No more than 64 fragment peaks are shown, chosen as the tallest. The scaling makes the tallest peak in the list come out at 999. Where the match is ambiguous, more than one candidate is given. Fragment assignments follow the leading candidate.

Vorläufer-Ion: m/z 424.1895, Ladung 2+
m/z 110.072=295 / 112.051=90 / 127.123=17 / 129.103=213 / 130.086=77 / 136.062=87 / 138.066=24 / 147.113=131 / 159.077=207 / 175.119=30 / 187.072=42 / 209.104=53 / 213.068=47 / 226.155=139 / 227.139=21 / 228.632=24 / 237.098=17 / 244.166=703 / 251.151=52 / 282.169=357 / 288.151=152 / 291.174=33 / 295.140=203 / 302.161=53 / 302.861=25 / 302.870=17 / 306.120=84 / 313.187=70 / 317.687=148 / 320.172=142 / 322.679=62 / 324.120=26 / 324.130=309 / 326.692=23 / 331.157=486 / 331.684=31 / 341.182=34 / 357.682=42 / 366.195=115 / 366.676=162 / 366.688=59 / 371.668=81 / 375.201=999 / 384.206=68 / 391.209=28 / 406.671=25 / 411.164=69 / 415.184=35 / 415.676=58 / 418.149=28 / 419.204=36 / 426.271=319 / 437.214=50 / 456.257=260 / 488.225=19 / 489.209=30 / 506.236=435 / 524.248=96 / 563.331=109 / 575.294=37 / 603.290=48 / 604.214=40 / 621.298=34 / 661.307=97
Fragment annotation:
y1 +K 147.11
y2 +P 244.17
y3 +S[+79.9663] 411.16
y4 +L 524.25
y5 +H 661.31
y5(2+) 331.16
y6(2+) +A 366.68
b2 +DA 187.07
b3 +H 324.13
b4 +L 437.21
b5 +S[+79.9663] 604.21
y1-18 129.10
y1-17 130.09
y2-18 226.16
y2-17 227.14
y3-98 313.19
y4-98 426.27
y5-98 563.33
y5-98(2+) 282.17
y6-98(2+) 317.69
b3-18 306.12
b4-18 419.20
b5-98 506.24
b6-98 603.29
a2 159.08
prec-98(2+) 375.20
prec-18(2+) 415.18
prec-17(2+) 415.68
int. AH 209.10
int. HL 251.15
int. HLS[+79.9663] 418.15
imm. H 110.07
Leading candidate: DAHLS[+79.9663]PK - near certain, 99%
Modifications: phosphorylation on S5
Formula: C33H55N10O14P
Error: +0.9 ppm
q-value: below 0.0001
Species: Homo sapiens
Neutral mass: 846.364 Da
Order not fixed by the main ion series: none

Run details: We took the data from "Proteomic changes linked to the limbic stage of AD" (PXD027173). The sample under study is from Homo sapiens. The digestion used trypsin. The spectra come from Q Exactive HF, and fragmentation was by HCD.